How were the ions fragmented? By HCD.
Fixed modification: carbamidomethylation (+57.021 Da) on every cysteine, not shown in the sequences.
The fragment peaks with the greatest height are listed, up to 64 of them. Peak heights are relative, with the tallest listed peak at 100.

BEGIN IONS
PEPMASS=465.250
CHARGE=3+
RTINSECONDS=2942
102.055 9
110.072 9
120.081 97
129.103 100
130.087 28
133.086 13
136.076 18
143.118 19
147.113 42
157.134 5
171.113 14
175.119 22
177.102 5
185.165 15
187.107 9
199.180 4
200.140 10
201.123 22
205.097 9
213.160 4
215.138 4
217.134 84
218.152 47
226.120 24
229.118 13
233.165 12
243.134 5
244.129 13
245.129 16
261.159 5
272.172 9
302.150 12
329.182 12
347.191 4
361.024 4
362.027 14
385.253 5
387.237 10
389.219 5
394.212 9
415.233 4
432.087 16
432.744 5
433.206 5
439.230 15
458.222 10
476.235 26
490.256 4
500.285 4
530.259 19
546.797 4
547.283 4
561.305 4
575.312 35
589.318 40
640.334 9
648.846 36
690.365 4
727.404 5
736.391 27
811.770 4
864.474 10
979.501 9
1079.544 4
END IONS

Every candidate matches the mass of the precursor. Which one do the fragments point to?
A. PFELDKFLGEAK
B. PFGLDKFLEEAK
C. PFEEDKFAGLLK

Candidate B: PFGLDKFLEEAK.

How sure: 0.99
Identified fragments: y1-H2O = 129.103, imm(F) = 120.081, a2 = 217.134, y2 = 218.152, y1 = 147.113, y5 = 589.318, y11 2+ = 648.846, y10 2+ = 575.312, y1-NH3 = 130.087, y6 = 736.391, y4 = 476.235, y2-NH3 = 201.123, GL-CO internal = 143.118, b5 = 530.259, b2 = 245.129, GL internal = 171.113, LD internal = 229.118, DK internal = 244.129, b3 = 302.150, FL-CO internal = 233.165, y3-H2O = 329.182, y4-H2O = 458.222, y7 = 864.474, y2-H2O = 200.140, a4 = 387.237, FG internal = 205.097, b7-H2O 2+ = 394.212, y8 = 979.501, imm(E) = 102.055, b6-H2O = 640.334, FL internal = 261.159, LE internal = 243.134, FGLD internal = 433.206, FG-CO internal = 177.102, y7 2+ = 432.744, y3 = 347.191, LE-CO internal = 215.138, y8 2+ = 490.256, b4 = 415.233, y9 2+ = 546.797